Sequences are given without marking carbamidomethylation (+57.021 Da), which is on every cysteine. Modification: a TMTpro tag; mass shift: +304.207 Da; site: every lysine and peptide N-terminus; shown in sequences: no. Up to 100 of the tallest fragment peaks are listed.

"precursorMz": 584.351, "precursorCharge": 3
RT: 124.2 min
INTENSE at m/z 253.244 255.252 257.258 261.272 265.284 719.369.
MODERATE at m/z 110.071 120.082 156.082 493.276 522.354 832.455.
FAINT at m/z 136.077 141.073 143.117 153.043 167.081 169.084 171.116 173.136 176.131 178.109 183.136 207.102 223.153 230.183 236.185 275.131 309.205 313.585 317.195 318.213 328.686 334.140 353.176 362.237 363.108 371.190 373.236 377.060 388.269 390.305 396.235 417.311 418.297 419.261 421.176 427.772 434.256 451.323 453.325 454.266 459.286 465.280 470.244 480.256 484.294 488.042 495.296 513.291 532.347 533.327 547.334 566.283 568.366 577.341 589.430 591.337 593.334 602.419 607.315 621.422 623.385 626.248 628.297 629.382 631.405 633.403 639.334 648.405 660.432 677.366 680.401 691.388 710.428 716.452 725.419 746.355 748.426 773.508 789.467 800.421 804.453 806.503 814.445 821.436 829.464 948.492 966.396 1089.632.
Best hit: GMPEILGQVAK
Confidence in the match: secure
PTMs: only the fixed ones | Chemical formula: C66[13C]14H137N15[15N]4O21S | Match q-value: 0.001 | From protein: TELO2 interacting protein 2 (Tti2, A0A8C2M6D1) | Protein positions: 78-88 | Species: Cricetulus griseus | Observed mass: 1750.031 Da
Peak annotations: 451.32 [y(1)], 522.35 [y(2)], 621.42 [y(3)], 806.50 [y(5)], 362.24 [b(1)], 493.28 [b(2)], 719.37 [b(4)], 832.46 [b(5)], 789.47 [y(5)-NH3], 814.45 [b(5)-H2O], 465.28 [a(2)]

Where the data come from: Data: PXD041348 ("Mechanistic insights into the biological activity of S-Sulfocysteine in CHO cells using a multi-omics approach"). This one is from Cricetulus griseus. Sample details: run type: fraction series; strain: CHO-K1 GS; material: cells; extract: tryptic peptides, high pH reversed-phase fraction; fraction: fraction 3. The peptides come from proteins digested with trypsin. Measurements were performed with timsTOF Pro as the instrument.